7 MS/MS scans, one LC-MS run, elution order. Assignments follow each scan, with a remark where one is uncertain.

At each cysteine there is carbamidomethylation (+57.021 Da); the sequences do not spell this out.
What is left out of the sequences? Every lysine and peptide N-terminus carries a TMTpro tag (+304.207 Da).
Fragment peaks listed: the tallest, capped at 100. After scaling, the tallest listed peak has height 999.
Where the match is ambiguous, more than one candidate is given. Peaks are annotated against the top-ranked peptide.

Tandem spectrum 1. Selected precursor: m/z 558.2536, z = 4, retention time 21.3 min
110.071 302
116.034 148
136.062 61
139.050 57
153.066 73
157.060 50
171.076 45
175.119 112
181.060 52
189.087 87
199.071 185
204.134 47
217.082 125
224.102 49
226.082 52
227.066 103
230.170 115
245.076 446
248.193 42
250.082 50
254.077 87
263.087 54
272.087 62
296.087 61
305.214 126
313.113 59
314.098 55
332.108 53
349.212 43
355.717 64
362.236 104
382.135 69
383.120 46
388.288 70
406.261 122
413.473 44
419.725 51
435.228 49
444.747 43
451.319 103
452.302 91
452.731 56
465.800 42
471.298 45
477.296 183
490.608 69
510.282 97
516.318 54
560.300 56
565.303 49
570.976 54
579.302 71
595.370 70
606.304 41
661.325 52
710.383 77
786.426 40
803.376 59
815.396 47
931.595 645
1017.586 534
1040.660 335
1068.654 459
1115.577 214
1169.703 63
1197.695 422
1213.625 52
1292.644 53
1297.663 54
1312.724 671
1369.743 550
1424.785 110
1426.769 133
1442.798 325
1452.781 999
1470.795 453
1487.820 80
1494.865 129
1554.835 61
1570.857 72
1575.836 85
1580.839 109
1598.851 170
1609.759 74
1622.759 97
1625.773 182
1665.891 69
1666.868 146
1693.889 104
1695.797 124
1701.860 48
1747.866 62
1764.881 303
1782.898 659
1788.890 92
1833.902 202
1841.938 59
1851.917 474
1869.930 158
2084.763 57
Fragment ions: 263.087 [y2], 362.236 [b1], 931.595 [b3], 1068.654 [b4], 1197.695 [b5], 1312.724 [b6], 1369.743 [b7], 1470.795 [b8], 1598.851 [b9], 116.034 [y1-H2O], 245.076 [y2-H2O], 332.108 [y3-H2O], 1452.781 [b8-H2O], 1580.839 [b9-H2O], 1782.898 [b11-H3PO4], 1869.930 [b12-H3PO4], 471.298 [a2], 1040.660 [a4], 1169.703 [a5], 1442.798 [a8], 1570.857 [a9], 189.087 [SE-CO internal], 199.071 [SE-H2O internal], 217.082 [SE internal], 382.135 [HED internal], 110.071 [imm. H], 305.214 [intact tag]
First choice: GHKHEDGTQS[Phospho]DSED - 60%; or GHKHEDGTQSDS[Phospho]ED - 35%
These differ only in where the modification sits.
Protein match: Centrosomal protein 170B (Cep170b, D4A1G8); Observed mass: 2228.985 Da

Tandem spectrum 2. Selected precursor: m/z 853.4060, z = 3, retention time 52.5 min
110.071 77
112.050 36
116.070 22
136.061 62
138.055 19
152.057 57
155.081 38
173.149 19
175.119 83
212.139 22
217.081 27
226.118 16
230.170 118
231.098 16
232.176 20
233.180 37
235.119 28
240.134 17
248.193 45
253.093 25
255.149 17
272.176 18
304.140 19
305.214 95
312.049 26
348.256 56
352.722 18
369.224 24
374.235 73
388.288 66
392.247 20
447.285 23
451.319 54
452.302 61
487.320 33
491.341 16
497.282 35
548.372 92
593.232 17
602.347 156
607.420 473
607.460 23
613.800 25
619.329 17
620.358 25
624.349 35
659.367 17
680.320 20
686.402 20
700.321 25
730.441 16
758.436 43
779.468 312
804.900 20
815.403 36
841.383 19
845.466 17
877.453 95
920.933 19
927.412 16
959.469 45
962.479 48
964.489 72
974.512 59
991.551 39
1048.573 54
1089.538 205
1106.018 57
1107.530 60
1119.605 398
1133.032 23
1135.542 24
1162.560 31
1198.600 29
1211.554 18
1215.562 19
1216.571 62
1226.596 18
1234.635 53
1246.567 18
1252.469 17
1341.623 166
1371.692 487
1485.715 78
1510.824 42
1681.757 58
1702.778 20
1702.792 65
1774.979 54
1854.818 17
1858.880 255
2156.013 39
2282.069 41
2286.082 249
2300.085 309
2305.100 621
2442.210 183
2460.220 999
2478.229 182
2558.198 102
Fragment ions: 175.119 [y1], 607.420 [y2], 779.468 [y4], 991.551 [y6], 1048.573 [y7], 1119.605 [y8], 1234.635 [y9], 1371.692 [y10], 392.247 [b1], 620.358 [b3], 352.722 [y3-H2O^2+], 920.933 [y15-H3PO4^2+], 487.320 [b2-H2O], 602.347 [b3-H2O], 659.367 [b4-H2O], 758.436 [b5-H2O], 845.466 [b6-H3PO4], 974.512 [b7-H3PO4], 1089.538 [b8-H3PO4], 1226.596 [b9-H3PO4], 613.800 [b9-H3PO4^2+], 1341.623 [b10-H3PO4], 1681.757 [b14-H3PO4], 841.383 [b14-H3PO4^2+], 927.412 [b16-H3PO4^2+], 2558.198 [p], 226.118 [AGP internal], 110.071 [imm. H], 305.214 [intact tag]
First choice: SLDGVS[Phospho]EN[Deamidated]HDAGPDGDKR - 90%
Modified residues: phosphorylation on S6 and deamidation on N8; Protein match: Erythrocyte membrane protein band 4.1-like 1 (Epb41l1, D4ACZ4); Observed mass: 2557.196 Da

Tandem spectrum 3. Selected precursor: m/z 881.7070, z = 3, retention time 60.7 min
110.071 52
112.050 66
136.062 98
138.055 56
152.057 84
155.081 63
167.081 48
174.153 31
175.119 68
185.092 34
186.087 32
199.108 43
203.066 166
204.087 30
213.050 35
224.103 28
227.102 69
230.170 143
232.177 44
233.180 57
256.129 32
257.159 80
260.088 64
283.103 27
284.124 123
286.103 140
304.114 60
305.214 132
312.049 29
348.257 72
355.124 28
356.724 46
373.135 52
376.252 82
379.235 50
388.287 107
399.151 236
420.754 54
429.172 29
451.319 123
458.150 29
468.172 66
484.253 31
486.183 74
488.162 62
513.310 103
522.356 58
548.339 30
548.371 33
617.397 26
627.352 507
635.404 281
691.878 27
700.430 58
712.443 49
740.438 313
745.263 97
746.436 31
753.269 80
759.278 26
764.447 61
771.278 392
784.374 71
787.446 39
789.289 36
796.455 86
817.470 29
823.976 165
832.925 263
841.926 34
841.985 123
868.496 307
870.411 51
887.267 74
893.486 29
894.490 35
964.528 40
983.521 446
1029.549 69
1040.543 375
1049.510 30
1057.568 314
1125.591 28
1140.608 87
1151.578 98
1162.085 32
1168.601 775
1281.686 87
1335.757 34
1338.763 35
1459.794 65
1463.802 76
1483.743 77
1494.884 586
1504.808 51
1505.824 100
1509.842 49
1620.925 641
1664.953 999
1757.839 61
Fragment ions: 376.252 [b1], 513.310 [b2], 257.159 [b2^2+], 627.352 [b3], 740.438 [b4], 868.496 [b5], 983.521 [b6], 1040.543 [b7], 1168.601 [b8], 1281.686 [b9], 1483.743 [b11], 203.066 [y2-H2O], 304.114 [y3-H2O], 789.289 [y8-H2O], 1151.578 [b8-NH3], 348.257 [a1], 712.443 [a4], 1140.608 [a8], 284.124 [PGE internal], 399.151 [DPGE internal], 429.172 [QDGQ internal], 486.183 [PGEDS internal], 110.071 [imm. H], 305.214 [intact tag]
First choice: AHNLQDGQISDT[Phospho]GDPGEDSTSN[Deamidated] - 65%; or AHNLQDGQISDT[Phospho]GDPGEDSTSN as its M+1 isotope - 15%; or AHNLQDGQISDTGDPGEDS[Phospho]TSN as its M+1 isotope - 10%; or another sequence or form - 10%
Protein match: Kinesin-like protein KIF21A (Kif21a, D3ZCG2); Observed mass: 2642.099 Da

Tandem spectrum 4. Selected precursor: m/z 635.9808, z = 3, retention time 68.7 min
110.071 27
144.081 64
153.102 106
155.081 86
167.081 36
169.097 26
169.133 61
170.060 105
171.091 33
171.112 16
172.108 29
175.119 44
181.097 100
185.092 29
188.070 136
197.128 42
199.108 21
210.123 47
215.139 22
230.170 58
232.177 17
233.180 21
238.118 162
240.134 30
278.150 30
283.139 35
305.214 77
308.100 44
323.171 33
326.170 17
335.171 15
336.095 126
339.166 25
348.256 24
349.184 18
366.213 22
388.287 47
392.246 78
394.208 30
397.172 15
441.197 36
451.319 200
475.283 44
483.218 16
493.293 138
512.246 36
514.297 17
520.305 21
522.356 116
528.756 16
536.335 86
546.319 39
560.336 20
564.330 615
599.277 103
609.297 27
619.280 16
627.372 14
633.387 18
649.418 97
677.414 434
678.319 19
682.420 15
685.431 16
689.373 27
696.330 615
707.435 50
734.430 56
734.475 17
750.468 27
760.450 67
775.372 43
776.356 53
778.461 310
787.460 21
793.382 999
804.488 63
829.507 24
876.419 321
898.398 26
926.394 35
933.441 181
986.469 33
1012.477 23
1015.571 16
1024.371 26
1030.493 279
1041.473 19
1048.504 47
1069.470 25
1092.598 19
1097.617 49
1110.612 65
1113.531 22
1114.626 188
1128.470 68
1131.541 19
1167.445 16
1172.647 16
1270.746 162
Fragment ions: 175.119 [y1], 349.184 [y3], 512.246 [y4], 599.277 [y5], 696.330 [y6], 793.382 [y7], 1128.470 [y10], 392.246 [b1], 493.293 [b2], 564.330 [b3], 677.414 [b4], 778.461 [b5], 678.319 [y6-H2O], 775.372 [y7-H2O], 776.356 [y7-NH3], 876.419 [y8-H3PO4], 933.441 [y9-H3PO4], 1030.493 [y10-H3PO4], 1131.541 [y11-H3PO4], 475.283 [b2-H2O], 546.319 [b3-H2O], 760.450 [b5-H2O], 1015.571 [b8-H3PO4], 536.335 [a3], 649.418 [a4], 750.468 [a5], 155.081 [PG internal], 167.081 [PS-H2O internal], 171.112 [TP-CO internal], 181.097 [TP-H2O internal], 185.092 [PS internal], 197.128 [IT-H2O internal], 199.108 [TP internal], 215.139 [IT internal], 336.095 [PGT[Phospho] internal], 305.214 [intact tag]
First choice: STAITPGT[Phospho]PPSYSSR - 99%
Modified residues: phosphorylation on T8; Protein match: Microtubule-associated protein 2 (Map2, P15146); Observed mass: 1904.921 Da; Cleavage: one end was not made by the enzyme

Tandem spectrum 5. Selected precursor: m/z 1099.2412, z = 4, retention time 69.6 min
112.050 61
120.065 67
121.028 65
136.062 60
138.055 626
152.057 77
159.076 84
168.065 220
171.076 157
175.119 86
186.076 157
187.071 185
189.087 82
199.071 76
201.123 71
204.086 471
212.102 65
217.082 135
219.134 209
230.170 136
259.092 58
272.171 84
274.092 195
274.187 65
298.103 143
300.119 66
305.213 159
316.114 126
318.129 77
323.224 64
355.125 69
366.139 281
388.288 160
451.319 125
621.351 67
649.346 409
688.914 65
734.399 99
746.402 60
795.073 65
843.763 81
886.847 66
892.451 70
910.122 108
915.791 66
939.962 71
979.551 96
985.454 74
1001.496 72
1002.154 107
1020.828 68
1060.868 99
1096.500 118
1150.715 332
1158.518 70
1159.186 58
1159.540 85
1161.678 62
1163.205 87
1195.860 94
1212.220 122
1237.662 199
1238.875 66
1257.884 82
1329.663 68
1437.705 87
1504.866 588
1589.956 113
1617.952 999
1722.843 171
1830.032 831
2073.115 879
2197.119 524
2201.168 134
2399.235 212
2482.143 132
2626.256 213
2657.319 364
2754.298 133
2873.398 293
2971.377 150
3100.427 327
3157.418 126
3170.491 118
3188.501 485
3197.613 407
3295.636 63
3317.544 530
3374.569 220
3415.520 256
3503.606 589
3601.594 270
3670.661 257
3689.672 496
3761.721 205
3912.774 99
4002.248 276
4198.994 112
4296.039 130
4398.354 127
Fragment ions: 120.065 [y1], 219.134 [y2], 1150.715 [b4], 1504.866 [b7], 1617.952 [b8], 1830.032 [b10], 979.551 [b11^2+], 2073.115 [b12], 2201.168 [b13], 734.399 [b13^3+], 2626.256 [b16], 2971.377 [b19], 3100.427 [b20], 3157.418 [b21], 3415.520 [b23], 3601.594 [b25], 201.123 [y2-H2O], 2399.235 [b15-H3PO4], 2657.319 [b17-H3PO4], 2873.398 [b19-H3PO4], 3188.501 [b22-H3PO4], 3317.544 [b23-H3PO4], 3374.569 [b24-H3PO4], 3503.606 [b25-H3PO4], 3689.672 [b27-H3PO4], 1589.956 [a8], 159.076 [EG-CO internal], 171.076 [TS-H2O internal], 187.071 [EG internal], 189.087 [TS internal], 199.071 [ES-H2O internal], 217.082 [ES internal], 259.092 [EE internal], 298.103 [EEG-H2O internal], 300.119 [TSE-H2O internal], 316.114 [EEG internal], 318.129 [TSE internal], 305.213 [intact tag]
First choice: RQEKPQELPDQDQS[Phospho]EEESEEGEEGEEGATSEVT - 90%; or RQEKPQELPDQDQSEEES[Phospho]EEGEEGEEGATSEVT - 5%
These differ only in where the modification sits.
Modified residues: phosphorylation on S14; Protein match: Secretogranin-1 (Chgb, O35314); Observed mass: 4392.936 Da; Cleavage: one end was not made by the enzyme

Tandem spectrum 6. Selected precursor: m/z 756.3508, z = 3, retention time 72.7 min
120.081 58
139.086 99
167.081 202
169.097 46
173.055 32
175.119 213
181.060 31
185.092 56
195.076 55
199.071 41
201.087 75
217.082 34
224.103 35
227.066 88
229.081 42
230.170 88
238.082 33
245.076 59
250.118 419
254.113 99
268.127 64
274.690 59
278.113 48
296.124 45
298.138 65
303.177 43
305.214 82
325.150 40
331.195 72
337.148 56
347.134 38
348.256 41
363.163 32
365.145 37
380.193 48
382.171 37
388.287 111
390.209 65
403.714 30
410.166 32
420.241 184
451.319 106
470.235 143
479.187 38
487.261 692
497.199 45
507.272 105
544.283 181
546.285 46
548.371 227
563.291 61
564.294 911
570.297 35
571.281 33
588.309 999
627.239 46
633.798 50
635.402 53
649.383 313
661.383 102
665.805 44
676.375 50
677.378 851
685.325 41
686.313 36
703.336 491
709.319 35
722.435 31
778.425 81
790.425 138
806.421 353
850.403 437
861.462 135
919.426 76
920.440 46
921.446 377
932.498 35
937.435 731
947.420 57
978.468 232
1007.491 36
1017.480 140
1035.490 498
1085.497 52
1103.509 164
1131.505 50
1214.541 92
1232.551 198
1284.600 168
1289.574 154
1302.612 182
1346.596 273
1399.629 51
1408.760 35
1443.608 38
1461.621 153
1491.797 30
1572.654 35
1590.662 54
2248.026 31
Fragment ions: 175.119 [y1], 303.177 [y2], 390.209 [y3], 487.261 [y4], 588.309 [y5], 703.336 [y6], 850.403 [y7], 937.435 [y8], 1103.509 [y10], 1232.551 [y11], 1289.574 [y12], 1346.596 [y13], 1461.621 [y14], 1590.662 [y15], 420.241 [b1], 507.272 [b2], 564.294 [b3], 677.378 [b4], 806.421 [b5], 921.446 [b6], 978.468 [b7], 1035.490 [b8], 470.235 [y4-NH3], 570.297 [y5-H2O], 571.281 [y5-NH3], 685.325 [y6-H2O], 686.313 [y6-NH3], 919.426 [y8-H2O], 1085.497 [y10-H2O], 1214.541 [y11-H2O], 1443.608 [y14-H2O], 1572.654 [y15-H2O], 546.285 [b3-H2O], 1017.480 [b8-H2O], 1399.629 [b12-H2O], 649.383 [a4], 778.425 [a5], 1007.491 [a8], 139.086 [S[Dehydrated]P-CO internal], 167.081 [S[Dehydrated]P internal], 173.055 [DG internal], 181.060 [ES[Dehydrated]-H2O internal], 185.092 [PS internal], 199.071 [ES[Dehydrated] internal], 217.082 [DT internal], 227.066 [ED-H2O internal], 245.076 [ED internal], 254.113 [S[Dehydrated]PS internal], 278.113 [ES[Dehydrated]P-H2O internal], 296.124 [ES[Dehydrated]P internal], 120.081 [imm. F], 305.214 [intact tag]
First choice: DSGLEDGGES[Dehydrated]PSFDTPSQR - 85%; or another sequence or form - 15%
Modified residues: dehydration on S10; Protein match: Sodium-driven chloride bicarbonate exchanger (Slc4a10, Q80ZA5); Observed mass: 2266.031 Da

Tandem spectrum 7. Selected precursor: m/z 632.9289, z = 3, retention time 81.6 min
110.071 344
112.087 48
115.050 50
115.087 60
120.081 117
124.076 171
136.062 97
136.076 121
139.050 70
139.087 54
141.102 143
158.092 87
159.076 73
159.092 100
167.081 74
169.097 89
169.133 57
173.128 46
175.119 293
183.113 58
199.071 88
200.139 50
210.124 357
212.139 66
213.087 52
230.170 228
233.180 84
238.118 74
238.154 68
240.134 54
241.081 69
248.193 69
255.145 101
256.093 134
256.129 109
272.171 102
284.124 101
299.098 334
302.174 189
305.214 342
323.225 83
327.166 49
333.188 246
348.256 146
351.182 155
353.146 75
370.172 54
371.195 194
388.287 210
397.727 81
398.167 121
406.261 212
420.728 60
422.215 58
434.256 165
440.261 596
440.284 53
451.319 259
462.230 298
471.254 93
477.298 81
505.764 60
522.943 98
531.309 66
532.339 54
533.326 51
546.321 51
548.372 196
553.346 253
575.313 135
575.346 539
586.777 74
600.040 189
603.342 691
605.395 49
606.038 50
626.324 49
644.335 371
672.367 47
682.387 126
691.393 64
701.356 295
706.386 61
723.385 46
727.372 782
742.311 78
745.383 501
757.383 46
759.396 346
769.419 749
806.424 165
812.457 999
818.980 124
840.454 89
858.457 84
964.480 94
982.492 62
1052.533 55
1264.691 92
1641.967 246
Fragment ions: 175.119 [y1], 333.188 [y3], 462.230 [y4], 575.313 [y5], 742.311 [y6], 406.261 [b1], 477.298 [b2], 158.092 [y1-NH3], 644.335 [y6-H3PO4], 745.383 [y7-H3PO4], 546.321 [b3-H3PO4], 603.342 [b4-H3PO4], 112.087 [imm. R-NH3], 305.214 [intact tag]
First choice: TAS[Phospho]GSS[Phospho]VTS[Phospho]LEGTR - 55%; or TAS[Phospho]GS[Phospho]SVTS[Phospho]LEGTR - 40%
These differ only in where the modification sits.
Observed mass: 1895.765 Da

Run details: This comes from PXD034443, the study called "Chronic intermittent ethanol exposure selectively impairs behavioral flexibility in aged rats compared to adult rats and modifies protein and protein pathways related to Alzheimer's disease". Organism of origin: Rattus norvegicus. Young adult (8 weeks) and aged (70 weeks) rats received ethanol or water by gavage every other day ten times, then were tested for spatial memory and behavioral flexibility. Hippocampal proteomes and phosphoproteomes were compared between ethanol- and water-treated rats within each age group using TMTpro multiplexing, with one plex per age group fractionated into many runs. Recorded for this sample: material: hippocampus; time: aged (70 weeks old at start); extract: phosphopeptide enrichment; tmt mix: ethanol gavage and water gavage rats; fraction: 11. Peptides were produced with trypsin as the protease. Mass spectrometer used: Q Exactive HF.